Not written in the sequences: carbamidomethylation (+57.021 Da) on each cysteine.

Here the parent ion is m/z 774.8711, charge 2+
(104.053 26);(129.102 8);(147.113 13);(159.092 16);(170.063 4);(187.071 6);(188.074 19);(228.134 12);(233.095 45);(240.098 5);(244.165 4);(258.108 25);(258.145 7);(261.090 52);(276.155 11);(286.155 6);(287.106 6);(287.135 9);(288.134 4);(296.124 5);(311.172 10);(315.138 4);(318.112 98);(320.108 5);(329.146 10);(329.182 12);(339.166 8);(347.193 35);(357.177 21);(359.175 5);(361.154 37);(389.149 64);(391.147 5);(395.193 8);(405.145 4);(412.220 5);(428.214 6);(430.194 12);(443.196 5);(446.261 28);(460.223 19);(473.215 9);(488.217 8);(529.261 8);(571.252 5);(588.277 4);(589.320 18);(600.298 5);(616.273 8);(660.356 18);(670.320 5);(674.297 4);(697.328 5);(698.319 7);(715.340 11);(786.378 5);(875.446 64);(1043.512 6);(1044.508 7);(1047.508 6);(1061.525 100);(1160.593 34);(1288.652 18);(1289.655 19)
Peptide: MEGAVWTNAE[+14.0157]VAEK
Certainty: 90%
Modifications: methylation on E10
Monoisotopic mass: 1547.7290 Da
Precursor mass error: -0.9 ppm
Backbone bonds with an ion: 11 of 13
Precursor neutral mass: 1547.728 Da
Order not fixed by the main ion series: M1-E2, T7-N8
Assigned peaks: 147.11 y1, 276.16 y2, 347.19 y3, 446.26 y4, 589.32 y5, 660.36 y6, 875.45 y8, 1061.53 y9, 1160.59 y10, 1288.65 y12, 261.09 b2, 318.11 b3, 389.15 b4, 488.22 b5, 674.30 b6, 129.10 y1-18, 258.15 y2-18, 329.18 y3-18, 1043.51 y9-18, 1044.51 y9-17, 233.10 a2, 361.15 a4, 460.22 a5, 187.07 internal EG, 228.13 internal GAV, 240.10 internal EGA-18, 258.11 internal EGA, 286.16 internal VW, 287.14 internal TNA, 288.13 internal WT, 329.15 internal NAE[+14.0157], 357.18 internal EGAV, 428.21 internal NAE[+14.0157]V, 430.19 internal TNAE[+14.0157], 473.22 internal WTNA, 104.05 imm(M), 159.09 imm(W), 1289.66 y12 isotope

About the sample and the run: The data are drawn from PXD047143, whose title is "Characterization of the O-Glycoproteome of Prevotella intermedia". The sample comes from Prevotella intermedia ATCC 25611 = DSM 20706. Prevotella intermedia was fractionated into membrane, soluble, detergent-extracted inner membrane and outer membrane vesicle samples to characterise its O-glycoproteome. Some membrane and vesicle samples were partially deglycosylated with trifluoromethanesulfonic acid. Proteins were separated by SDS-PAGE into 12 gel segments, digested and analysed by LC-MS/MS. Digestion: trypsin. Instrument | Orbitrap Fusion Lumos.